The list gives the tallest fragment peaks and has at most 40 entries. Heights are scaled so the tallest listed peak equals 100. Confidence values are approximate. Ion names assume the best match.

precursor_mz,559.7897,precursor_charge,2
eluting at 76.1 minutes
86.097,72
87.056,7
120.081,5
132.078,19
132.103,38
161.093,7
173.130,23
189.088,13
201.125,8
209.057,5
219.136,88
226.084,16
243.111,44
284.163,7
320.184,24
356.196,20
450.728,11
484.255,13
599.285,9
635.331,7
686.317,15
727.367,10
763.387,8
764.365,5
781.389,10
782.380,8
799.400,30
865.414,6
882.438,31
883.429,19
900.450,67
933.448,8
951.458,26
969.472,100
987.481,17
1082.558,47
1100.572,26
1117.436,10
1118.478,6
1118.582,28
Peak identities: 132.103 = y(1); 219.136 = y(2); 320.184 = y(3); 635.331 = y(6); 763.387 = y(8); 243.111 = b(2); 356.196 = b(3); 484.255 = b(5); 599.285 = b(6); 686.317 = b(7); 799.400 = b(8); 900.450 = b(9); 987.481 = b(10); 201.125 = y(2)-H2O; 226.084 = b(2)-NH3; 781.389 = b(8)-H2O; 782.380 = b(8)-NH3; 882.438 = b(9)-H2O; 883.429 = b(9)-NH3; 969.472 = b(10)-H2O; 87.056 = a(1); 1118.582 = precursor; 161.093 = internal TS-CO; 189.088 = internal TS; 86.097 = imm(L/I)
Peptide candidates:
* NQLGADSLTSL, probability 0.99
Elemental formula: C46H79N13O19; Calculated mass: 1117.5615 Da; Intensity explained: 76%; Bonds covered: 8 of 10; Measured neutral mass: 1117.565 Da

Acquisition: Origin (species): Homo sapiens. Sample conditions: run type: fraction series; strain: SK-N-MC expressing HLA-A*02:01; material: cells; health: Ewing sarcoma; treatment: untreated; extract: HLA class I peptides (bb7.2 immunoprecipitation); fraction: 1. Take into account that no protease digestion was applied to these peptides. Acquisition instrument: Orbitrap Fusion.